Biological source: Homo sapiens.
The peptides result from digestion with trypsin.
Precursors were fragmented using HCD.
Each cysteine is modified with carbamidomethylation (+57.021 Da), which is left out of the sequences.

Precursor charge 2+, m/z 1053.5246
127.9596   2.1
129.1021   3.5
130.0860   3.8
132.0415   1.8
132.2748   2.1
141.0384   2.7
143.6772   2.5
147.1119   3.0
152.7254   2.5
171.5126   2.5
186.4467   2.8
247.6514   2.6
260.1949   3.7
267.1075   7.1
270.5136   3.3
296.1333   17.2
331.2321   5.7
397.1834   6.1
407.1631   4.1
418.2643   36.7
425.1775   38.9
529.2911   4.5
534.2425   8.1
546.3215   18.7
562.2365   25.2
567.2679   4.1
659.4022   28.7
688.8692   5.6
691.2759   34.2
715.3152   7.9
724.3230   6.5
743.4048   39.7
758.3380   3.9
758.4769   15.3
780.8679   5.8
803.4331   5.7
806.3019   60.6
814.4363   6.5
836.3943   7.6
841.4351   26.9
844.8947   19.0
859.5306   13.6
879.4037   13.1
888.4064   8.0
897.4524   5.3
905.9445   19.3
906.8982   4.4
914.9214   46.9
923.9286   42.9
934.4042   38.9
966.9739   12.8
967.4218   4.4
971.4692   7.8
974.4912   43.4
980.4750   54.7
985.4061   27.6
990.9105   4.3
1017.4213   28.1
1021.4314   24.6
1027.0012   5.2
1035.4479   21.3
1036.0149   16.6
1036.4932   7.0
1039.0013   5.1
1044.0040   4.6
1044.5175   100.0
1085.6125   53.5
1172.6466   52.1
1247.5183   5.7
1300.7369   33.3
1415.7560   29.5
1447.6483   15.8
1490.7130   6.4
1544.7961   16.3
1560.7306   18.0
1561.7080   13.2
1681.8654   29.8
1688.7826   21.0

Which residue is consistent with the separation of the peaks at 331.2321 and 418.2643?
The match is serine (S): gap 87.0322, residue mass 87.0320.

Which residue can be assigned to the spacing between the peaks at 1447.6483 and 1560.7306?
The spacing comes out at 113.0823. That corresponds to leucine or isoleucine (L/I), residue mass 113.0841.

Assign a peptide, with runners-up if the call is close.
1. ASHEHEDKSPETVLQSAIK: near certain

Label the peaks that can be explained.
p-H2O 2+ = 1044.5175, b7 = 806.3019, b18 2+ = 980.4750, y10 = 1085.6125, y11 = 1172.6466, b17-H2O 2+ = 914.9214, y17 2+ = 974.4912, b17 2+ = 923.9286, b4 = 425.1775, b8 = 934.4042, y4 = 418.2643, b6 = 691.2759, y12 = 1300.7369, y15 = 1681.8654, y13 = 1415.7560, y6 = 659.4022, y15 2+ = 841.4351, b5 = 562.2365, b9 = 1021.4314, b15 = 1688.7826, b15 2+ = 844.8947, y5 = 546.3215, b14 = 1560.7306, b3 = 296.1333, y14 = 1544.7961, b13 = 1447.6483, y7 = 758.4769, y8 = 859.5306, b16-H2O 2+ = 879.4037, a5 = 534.2425, b16 2+ = 888.4064, b13-H2O 2+ = 715.3152, b18-H2O 2+ = 971.4692, b15-NH3 2+ = 836.3943, int HE = 267.1075, b13 2+ = 724.3230, a4 = 397.1834, b14 2+ = 780.8679, b11 = 1247.5183, y3 = 331.2321, y16-NH3 2+ = 897.4524, y5-NH3 = 529.2911, b4-H2O = 407.1631, y1-NH3 = 130.0860, y2 = 260.1949, y1-H2O = 129.1021, y1 = 147.1119

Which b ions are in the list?
b3, b4, b5, b6, b7, b8, b9, b11, b13, b14, b15, b16, b17 and b18.